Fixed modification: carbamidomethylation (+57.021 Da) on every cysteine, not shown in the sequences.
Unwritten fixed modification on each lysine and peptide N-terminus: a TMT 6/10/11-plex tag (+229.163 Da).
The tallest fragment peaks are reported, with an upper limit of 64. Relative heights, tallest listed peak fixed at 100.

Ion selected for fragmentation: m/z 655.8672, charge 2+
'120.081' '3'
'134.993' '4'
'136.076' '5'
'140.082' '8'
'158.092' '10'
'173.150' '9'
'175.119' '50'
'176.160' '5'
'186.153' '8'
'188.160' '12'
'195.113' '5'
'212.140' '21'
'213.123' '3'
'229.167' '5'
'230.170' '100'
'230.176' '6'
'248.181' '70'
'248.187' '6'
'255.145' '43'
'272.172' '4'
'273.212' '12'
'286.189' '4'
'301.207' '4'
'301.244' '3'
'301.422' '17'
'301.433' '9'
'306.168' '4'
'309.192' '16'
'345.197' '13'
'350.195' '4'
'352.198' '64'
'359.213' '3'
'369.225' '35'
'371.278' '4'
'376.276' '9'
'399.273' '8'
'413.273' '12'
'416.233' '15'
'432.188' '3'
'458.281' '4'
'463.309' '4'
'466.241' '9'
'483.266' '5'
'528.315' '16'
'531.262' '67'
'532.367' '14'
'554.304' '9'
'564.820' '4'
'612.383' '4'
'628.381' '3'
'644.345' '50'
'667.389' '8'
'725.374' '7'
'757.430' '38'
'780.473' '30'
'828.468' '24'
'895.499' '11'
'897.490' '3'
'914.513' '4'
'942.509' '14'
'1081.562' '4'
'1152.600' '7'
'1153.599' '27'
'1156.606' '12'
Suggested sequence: ADDILANPPR (99%)
Mods: only the fixed ones
Error: +0.4 ppm
Bond coverage: 9 of 9
Protein match: Collagen alpha-1(XVIII) chain (Col18a1, P39061)
Taxon: Mus musculus
Residues whose order the peaks leave open: none
Ion assignments:
  158.092 y1-NH3+
  175.119 y1+
  195.113 int. PP
  230.170 cleaved tag
  255.145 y2-NH3+
  272.172 y2+
  273.212 a1+
  301.207 b1+
  352.198 y3-NH3+
  369.225 y3+
  416.233 b2+
  466.241 y4-NH3+
  483.266 y4+
  531.262 b3+
  554.304 y5+
  644.345 b4+
  667.389 y6+
  757.430 b5+
  780.473 y7+
  828.468 b6+
  895.499 y8+
  914.513 a7+
  942.509 b7+

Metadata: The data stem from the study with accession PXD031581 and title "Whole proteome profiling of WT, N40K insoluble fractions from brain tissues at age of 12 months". The biological source of the sample is Mus musculus. Insoluble proteome of hippocampus from 12-month-old wild-type and N40K transgenic mice (splicing-related Alzheimer's disease model) was profiled to find protein changes in insoluble fractions. Samples were TMT-multiplexed and fractionated by basic pH reverse-phase chromatography before LC-MS/MS. Sample conditions: run type: fraction series; material: hippocampus; time: 12 months of age; extract: RIPA-insoluble fraction (8 M urea, 2% SDS); tmt mix: wild type and N40K transgenic; fraction: 32. Digestion enzyme: trypsin. Setup: Q Exactive HF, HCD.